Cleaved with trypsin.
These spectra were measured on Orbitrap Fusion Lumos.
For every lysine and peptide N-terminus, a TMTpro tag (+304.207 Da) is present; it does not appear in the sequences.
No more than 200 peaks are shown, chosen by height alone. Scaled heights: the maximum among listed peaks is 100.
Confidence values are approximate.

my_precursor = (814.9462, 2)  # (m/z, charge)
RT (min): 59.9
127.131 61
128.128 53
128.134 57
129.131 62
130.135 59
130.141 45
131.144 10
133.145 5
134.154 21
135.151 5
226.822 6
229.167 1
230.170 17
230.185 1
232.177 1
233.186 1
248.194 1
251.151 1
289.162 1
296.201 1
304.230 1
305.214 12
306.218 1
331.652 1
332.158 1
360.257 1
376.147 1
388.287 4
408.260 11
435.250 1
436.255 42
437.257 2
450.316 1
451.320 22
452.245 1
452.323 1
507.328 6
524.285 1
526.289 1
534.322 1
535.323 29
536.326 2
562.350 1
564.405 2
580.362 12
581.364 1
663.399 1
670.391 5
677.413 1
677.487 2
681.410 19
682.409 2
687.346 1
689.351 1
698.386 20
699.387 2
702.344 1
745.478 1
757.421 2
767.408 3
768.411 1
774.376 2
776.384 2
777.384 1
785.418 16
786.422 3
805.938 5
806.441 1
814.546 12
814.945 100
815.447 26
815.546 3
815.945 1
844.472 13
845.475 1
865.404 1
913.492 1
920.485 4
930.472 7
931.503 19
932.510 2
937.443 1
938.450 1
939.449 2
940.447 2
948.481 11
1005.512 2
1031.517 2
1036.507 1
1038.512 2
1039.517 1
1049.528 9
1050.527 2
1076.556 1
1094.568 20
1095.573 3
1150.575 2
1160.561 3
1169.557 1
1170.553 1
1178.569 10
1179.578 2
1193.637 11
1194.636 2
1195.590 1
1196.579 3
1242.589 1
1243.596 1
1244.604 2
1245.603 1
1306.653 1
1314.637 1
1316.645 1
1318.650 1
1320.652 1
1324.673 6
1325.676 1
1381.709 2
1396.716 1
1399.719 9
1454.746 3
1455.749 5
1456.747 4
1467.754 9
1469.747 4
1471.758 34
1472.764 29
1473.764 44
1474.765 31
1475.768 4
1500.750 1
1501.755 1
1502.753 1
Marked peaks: 451.320 = y1 +K, 580.362 = y2 +E, 681.410 = y3 +T, 844.472 = y4 +Y, 931.503 = y5 +S, 1094.568 = y6 +Y, 1193.637 = y7 +V, 436.255 = b1 +M, 535.323 = b2 +V, 698.386 = b3 +Y, 785.418 = b4 +S, 948.481 = b5 +Y, 1049.528 = b6 +T, 1178.569 = b7 +E, 562.350 = y2-H2O, 663.399 = y3-H2O, 913.492 = y5-H2O, 1076.556 = y6-H2O, 767.408 = b4-H2O, 930.472 = b5-H2O, 1031.517 = b6-H2O, 1160.561 = b7-H2O, 408.260 = a1, 507.328 = a2, 670.391 = a3, 757.421 = a4, 920.485 = a5, 1150.575 = a7, 805.938 = p-H2O++, 814.945 = p++, 305.214 = cleaved tag, 127.131 = reporter, 128.128 = reporter, 128.134 = reporter, 129.131 = reporter, 130.135 = reporter, 130.141 = reporter, 131.144 = reporter, 133.145 = reporter, 134.154 = reporter, 135.151 = reporter, 306.218 = cleaved tag M+1, 437.257 = b1 M+1, 452.323 = y1 M+1, 536.326 = b2 M+1, 581.364 = y2 M+1, 682.409 = y3 M+1, 699.387 = b3 M+1, 768.411 = b4-H2O M+1, 786.422 = b4 M+1, 806.441 = p-H2O++ M+1, 815.447 = p++ M+1, 815.945 = p++ M+2, 845.475 = y4 M+1, 932.510 = y5 M+1, 1050.527 = b6 M+1, 1095.573 = y6 M+1, 1179.578 = b7 M+1, 1194.636 = y7 M+1
Interpretation: MVYSYTEK
Estimated probability: 99%
Modifications: only the fixed ones
Elemental formula: C62[13C]14H119N11[15N]4O21S
Precursor mass error: +0.1 ppm
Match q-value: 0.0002